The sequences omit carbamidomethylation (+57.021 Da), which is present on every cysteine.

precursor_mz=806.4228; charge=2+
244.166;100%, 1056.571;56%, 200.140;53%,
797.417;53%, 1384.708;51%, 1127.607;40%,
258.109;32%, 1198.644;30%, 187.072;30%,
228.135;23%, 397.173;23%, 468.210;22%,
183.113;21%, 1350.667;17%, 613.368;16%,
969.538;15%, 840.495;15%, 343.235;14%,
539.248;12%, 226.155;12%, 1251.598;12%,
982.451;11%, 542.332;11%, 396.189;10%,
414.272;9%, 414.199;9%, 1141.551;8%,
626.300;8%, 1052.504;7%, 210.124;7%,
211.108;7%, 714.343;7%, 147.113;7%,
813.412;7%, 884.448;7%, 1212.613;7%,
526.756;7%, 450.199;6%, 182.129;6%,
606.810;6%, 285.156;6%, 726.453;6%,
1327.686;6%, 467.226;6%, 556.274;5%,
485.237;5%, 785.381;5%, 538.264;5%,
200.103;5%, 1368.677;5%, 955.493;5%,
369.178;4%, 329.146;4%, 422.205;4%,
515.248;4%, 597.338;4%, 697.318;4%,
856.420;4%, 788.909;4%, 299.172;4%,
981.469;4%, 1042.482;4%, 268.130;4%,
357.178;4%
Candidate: QVGEAASENLAQAVPK
Reliability: 0.99
PTMs: none; Elemental formula: C68H114N20O25; Theoretical neutral mass: 1610.8264 Da; Mass error: +2.9 ppm; Explained intensity: 85%; Cleavages seen: 14 of 15; Organism: Cricetulus griseus; Neutral mass: 1610.831 Da; Residues whose order the peaks leave open: Q1-V2
Annotated peaks:
- 147.113: y1
- 187.072: int. GE
- 200.103: int. AQ
- 200.140: a2
- 210.124: b2-H2O
- 211.108: b2-NH3
- 226.155: y2-H2O
- 228.135: b2
- 244.166: y2
- 258.109: int. GEA
- 268.130: b3-NH3
- 285.156: b3
- 299.172: int. NLA
- 329.146: int. GEAA
- 343.235: y3
- 357.178: int. ENL
- 396.189: b4-H2O
- 397.173: b4-NH3
- 414.199: b4
- 414.272: y4
- 467.226: b5-H2O
- 468.210: b5-NH3
- 485.237: b5
- 538.264: b6-H2O
- 539.248: b6-NH3
- 542.332: y5
- 556.274: b6
- 613.368: y6
- 726.453: y7
- 797.417: parent-H2O 2+
- 840.495: y8
- 969.538: y9
- 981.469: b10-H2O
- 982.451: b10-NH3
- 1052.504: b11-H2O
- 1056.571: y10
- 1127.607: y11
- 1198.644: y12
- 1251.598: b13-H2O
- 1327.686: y13
- 1350.667: b14-H2O
- 1368.677: b14
- 1384.708: y14

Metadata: Source species: Cricetulus griseus. The sample: strain: CHO-K1GS (non-antibody producing); material: cell pellet; medium: CD FortiCHO with 4 mM L-glutamine; treatment: cycloheximide before harvest; dose: 100 µg/ml for 5 min; time: 96 h (exponential phase). Cleavage enzyme: trypsin. Instrument: Orbitrap Eclipse, HCD.